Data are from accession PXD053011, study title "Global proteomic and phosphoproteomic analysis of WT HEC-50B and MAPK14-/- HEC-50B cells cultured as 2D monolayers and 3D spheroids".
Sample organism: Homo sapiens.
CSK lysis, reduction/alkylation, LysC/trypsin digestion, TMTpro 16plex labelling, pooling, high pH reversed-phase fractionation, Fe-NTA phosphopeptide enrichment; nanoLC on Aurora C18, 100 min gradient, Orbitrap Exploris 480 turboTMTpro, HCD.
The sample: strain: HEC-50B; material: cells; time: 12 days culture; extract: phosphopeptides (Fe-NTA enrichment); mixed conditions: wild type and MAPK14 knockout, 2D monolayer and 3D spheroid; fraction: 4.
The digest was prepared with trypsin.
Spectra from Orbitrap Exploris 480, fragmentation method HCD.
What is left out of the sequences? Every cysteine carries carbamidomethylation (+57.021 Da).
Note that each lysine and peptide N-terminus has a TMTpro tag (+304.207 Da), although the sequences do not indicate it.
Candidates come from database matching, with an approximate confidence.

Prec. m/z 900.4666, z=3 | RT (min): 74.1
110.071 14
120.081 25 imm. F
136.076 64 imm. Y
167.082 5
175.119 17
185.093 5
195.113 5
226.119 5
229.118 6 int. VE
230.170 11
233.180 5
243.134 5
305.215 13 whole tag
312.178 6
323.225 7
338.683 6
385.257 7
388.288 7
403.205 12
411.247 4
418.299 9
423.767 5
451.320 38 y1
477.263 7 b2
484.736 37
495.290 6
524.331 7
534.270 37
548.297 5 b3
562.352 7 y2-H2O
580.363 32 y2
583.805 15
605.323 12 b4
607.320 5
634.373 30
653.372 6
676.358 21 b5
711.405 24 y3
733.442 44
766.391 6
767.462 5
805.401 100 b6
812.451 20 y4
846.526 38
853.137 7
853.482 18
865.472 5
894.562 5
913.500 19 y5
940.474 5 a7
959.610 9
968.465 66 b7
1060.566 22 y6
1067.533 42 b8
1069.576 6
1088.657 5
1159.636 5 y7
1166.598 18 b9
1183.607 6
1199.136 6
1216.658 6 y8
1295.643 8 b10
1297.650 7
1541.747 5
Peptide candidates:
1) GDAGAEYVVESTGVFTTMEK | almost certain
PTMs: only the fixed ones
Elemental formula: C106[13C]14H189N23[15N]4O40S
Error: +4.5 ppm
Backbone bonds with an ion: 17 of 19
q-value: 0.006
Source protein: Glyceraldehyde-3-phosphate dehydrogenase (GAPDH, P04406)
Species: Homo sapiens